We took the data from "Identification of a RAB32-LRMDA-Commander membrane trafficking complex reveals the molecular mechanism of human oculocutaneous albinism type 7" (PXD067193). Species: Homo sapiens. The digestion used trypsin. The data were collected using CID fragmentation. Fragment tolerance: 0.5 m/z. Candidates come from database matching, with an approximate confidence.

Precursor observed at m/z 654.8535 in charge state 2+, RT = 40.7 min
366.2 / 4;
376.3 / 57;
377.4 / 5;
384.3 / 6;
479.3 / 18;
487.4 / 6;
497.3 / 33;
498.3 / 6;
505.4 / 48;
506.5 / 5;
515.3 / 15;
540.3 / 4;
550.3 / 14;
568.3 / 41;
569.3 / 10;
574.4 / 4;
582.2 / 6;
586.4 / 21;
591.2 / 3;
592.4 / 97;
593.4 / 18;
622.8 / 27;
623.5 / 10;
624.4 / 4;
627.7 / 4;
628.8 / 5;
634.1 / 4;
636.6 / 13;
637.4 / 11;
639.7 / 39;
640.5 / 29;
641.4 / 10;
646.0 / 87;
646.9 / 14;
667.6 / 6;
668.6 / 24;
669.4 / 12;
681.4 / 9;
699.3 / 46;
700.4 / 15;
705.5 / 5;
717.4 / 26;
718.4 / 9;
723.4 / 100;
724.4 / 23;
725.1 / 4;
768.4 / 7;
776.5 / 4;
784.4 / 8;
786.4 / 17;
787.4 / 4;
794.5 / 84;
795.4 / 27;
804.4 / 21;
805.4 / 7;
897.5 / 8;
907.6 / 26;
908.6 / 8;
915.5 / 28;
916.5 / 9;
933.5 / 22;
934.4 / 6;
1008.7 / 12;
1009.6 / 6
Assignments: y1 = 376.3, y2 = 505.4, y3 = 592.4, y4 = 723.4, y5 = 794.5, y6 = 907.6, y7 = 1008.7, b6 = 515.3, b7 = 586.4, b8 = 717.4, b9 = 804.4, b10 = 933.5, y3-H2O = 574.4, y4-H2O = 705.5, b5-H2O = 384.3, b6-H2O = 497.3, b7-H2O = 568.3, b8-H2O = 699.3, b9-H2O = 786.4, b10-H2O = 915.5, prec-H2O++ = 646.0, y1 M+1 = 377.4, b6-H2O M+1 = 498.3, y2 M+1 = 506.5, b7-H2O M+1 = 569.3, y3 M+1 = 593.4, b8-H2O M+1 = 700.4, b8 M+1 = 718.4, y4 M+1 = 724.4, b9-H2O M+1 = 787.4, y5 M+1 = 795.4, b9 M+1 = 805.4, y6 M+1 = 908.6, b10-H2O M+1 = 916.5, b10 M+1 = 934.4, y7 M+1 = 1009.6
Best candidate: AGTATLAMSEK(tmt), 0.99
Theoretical neutral mass: 1307.6958 Da | Mass error: -2.6 ppm | Explained intensity: 76% | Taxon: Homo sapiens